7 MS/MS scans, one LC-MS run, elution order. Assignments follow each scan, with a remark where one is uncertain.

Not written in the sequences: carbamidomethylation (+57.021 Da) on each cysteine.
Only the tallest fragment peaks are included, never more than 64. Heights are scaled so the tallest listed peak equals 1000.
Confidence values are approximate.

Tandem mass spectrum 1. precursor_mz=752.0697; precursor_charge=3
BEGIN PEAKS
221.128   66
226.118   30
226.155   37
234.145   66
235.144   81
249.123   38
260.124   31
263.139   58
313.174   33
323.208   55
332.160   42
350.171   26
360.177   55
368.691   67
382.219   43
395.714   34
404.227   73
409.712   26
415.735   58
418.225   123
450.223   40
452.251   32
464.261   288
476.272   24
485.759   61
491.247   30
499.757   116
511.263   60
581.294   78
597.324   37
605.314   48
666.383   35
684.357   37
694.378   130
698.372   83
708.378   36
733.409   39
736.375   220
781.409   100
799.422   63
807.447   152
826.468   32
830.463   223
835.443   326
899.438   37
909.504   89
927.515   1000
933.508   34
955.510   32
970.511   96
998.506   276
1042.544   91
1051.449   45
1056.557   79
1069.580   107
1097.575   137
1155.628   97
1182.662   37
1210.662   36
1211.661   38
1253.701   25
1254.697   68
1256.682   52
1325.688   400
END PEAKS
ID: VLMATNRPDTLDPALM[Oxidation]R[Methyl]PGR [speculative]; else VLMATNRPDTLDPALMR[Methyl]P[Oxidation]GR [speculative]
These differ only in where the modification sits.
Measured neutral mass: 2253.187 Da
Interpreted peaks (first sequence):
ALM[Oxidation] internal 332.160
y7^2 415.735
y8^2 464.261
b9-NH3^2 491.247
b9^2 499.757
y7 830.463
y8 927.515
a9 970.511
b9 998.506
y9 1042.544
y10 1155.628
y11 1256.682

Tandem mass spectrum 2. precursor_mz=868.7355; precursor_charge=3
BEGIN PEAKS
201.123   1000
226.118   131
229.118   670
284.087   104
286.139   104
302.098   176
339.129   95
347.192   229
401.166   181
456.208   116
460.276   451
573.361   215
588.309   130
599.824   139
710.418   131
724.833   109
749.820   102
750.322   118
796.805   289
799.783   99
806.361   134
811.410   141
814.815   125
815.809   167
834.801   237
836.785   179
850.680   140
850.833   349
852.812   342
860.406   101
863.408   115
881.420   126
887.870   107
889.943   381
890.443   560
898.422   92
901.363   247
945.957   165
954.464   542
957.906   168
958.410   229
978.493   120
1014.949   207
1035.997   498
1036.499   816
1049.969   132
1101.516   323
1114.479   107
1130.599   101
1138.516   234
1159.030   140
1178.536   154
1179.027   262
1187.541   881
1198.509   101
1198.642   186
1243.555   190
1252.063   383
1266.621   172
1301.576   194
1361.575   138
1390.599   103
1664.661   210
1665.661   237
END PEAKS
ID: VEGDMYESANNRAEYYHLLAEK isolated at M+2 [firm]
Calculated mass: 2601.1806 Da
Measured neutral mass: 2603.185 Da (M+2 peak)
Interpreted peaks:
a2 201.123
b2 229.118
EGD-H2O internal 284.087
b3 286.139
EGD internal 302.098
y3 347.192
b4 401.166
y4 460.276
y5 573.361
y6 710.418
y15^2 889.943
y15^2+i 890.443
y16-NH3^2 945.957
y16^2 954.464
y17^2 1035.997
y17^2+i 1036.499
y18^2 1101.516
y19^2 1159.030
y20-H2O^2 1178.536
y20-NH3^2 1179.027
y20^2 1187.541
y21-NH3^2 1243.555
y21^2 1252.063

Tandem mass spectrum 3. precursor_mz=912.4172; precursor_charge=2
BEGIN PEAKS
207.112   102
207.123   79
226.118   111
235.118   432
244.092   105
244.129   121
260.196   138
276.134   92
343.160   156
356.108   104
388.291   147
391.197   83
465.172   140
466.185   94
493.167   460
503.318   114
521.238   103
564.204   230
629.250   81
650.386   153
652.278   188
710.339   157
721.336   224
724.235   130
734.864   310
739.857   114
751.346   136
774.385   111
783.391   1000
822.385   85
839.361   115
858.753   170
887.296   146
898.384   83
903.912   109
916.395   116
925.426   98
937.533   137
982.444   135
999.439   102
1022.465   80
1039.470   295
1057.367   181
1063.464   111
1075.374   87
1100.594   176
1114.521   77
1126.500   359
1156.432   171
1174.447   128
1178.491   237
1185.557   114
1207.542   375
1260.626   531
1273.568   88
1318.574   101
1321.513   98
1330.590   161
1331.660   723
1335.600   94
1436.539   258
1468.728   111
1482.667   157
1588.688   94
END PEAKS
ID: [Formyl]-DDPHACYSTVFDKLK [fair]
Measured neutral mass: 1822.820 Da
Interpreted peaks:
PH-CO internal 207.123
PH internal 235.118
DK internal 244.129
y2 260.196
b3 356.108
y3 388.291
FDK internal 391.197
a4 465.172
PHAC internal 466.185
b4 493.167
y4 503.318
b5 564.204
PHACY internal 629.250
y5 650.386
b6 724.235
y12^2 734.864
y13-H2O^2 774.385
y13^2 783.391
b14^2 839.361
b7 887.296
y8 937.533
b9-H2O 1057.367
b9 1075.374
y9 1100.594
b10-H2O 1156.432
b10 1174.447
y10 1260.626
b11 1321.513
y11 1331.660
b12 1436.539
y12 1468.728

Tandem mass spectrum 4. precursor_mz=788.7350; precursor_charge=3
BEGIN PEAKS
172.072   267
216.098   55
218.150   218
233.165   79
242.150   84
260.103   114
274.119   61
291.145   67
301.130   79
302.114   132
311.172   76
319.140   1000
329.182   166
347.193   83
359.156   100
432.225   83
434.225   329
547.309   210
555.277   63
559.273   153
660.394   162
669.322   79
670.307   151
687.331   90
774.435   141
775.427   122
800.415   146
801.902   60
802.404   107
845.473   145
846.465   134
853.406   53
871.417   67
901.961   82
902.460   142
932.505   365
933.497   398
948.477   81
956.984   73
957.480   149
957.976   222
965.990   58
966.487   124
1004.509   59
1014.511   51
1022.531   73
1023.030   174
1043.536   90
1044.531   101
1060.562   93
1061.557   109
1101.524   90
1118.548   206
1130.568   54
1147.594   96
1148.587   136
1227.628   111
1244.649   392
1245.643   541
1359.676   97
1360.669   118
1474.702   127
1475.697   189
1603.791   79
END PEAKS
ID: CITRDLKWGTPVPLEGFEDK isolated at M+3 [speculative]
Measured neutral mass: 2363.183 Da (M+3 peak)
Interpreted peaks:
b2 274.119
y14^2 801.902
y14^2+i 802.404
y18^2 1044.531
b9 1130.568
y13 1474.702
y13+i 1475.697

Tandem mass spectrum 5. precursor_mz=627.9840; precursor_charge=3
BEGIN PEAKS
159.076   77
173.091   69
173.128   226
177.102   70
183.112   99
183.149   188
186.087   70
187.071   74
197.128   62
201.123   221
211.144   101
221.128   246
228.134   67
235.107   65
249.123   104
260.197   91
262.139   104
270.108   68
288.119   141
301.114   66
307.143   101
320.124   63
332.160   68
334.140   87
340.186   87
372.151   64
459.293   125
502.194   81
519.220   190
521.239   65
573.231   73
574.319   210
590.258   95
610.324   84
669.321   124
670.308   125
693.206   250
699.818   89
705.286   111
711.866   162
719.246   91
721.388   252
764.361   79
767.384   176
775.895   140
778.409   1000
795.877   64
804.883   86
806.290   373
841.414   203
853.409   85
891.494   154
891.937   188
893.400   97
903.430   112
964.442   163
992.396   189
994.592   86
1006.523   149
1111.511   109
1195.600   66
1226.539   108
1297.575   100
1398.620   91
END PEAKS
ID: VTMQNLN[Deamidated]DRLASYLDK [speculative]; else VTMQN[Deamidated]LNDRLASYLDK [speculative]
These differ only in where the modification sits.
Measured neutral mass: 1880.930 Da
Interpreted peaks (first sequence):
a2 173.128
b2-H2O 183.112
b2 201.123
y2 262.139
b3 332.160
y12^2 711.866
y13-NH3^2 767.384
y13^2 775.895
y14^2 841.414
y15^2 891.937
y10 1195.600

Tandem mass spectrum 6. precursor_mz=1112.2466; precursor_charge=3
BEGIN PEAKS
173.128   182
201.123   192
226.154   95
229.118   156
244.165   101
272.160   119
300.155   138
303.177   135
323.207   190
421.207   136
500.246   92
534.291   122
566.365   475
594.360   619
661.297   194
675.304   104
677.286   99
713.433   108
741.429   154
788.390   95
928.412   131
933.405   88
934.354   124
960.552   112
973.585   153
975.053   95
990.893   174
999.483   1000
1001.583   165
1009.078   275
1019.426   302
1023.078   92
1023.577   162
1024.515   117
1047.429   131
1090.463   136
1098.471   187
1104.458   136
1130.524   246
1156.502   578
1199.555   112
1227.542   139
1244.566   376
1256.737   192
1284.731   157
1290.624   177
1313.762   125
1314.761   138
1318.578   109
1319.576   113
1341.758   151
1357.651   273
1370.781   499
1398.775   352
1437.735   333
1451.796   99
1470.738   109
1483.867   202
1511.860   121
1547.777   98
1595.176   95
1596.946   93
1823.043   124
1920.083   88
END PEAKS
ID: no peptide assigned
Measured neutral mass: 3333.718 Da

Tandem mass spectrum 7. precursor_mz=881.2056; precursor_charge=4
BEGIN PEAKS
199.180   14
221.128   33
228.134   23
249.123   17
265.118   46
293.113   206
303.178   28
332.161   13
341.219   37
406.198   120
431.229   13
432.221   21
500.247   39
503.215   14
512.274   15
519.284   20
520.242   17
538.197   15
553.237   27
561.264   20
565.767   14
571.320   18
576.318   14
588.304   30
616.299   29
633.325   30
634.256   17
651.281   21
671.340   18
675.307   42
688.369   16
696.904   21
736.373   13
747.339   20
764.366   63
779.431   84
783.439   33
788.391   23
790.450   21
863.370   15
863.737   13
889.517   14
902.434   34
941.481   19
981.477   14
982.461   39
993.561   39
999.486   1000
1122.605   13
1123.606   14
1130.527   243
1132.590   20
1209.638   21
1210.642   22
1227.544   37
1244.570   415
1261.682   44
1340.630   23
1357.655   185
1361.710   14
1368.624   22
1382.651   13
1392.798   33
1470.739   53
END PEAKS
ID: ATVSAPFGKFQGKTVTIWEIINSEYFTAEQR isolated at M+3 [tentative]
Measured neutral mass: 3520.793 Da (M+3 peak)
Interpreted peaks:
y2 303.178
y3 432.221
y9^2 565.767
y9 1130.527
y10-NH3 1227.544
y10 1244.570
y11-NH3 1340.630
y11 1357.655
y12 1470.739

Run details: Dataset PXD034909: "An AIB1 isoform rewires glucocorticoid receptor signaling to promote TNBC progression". The biological material was derived from Homo sapiens. HEK-293T cells transfected with AIB1∆5 cDNA; anti-AIB1 immunoprecipitation, SDS elution, S-Trap Lys-C/trypsin digestion; nanoAcquity C18 150-min gradient, Orbitrap Fusion Lumos DDA with HCD. Digestion enzyme: trypsin. MS instrument: Orbitrap Fusion Lumos | fragmentation: HCD.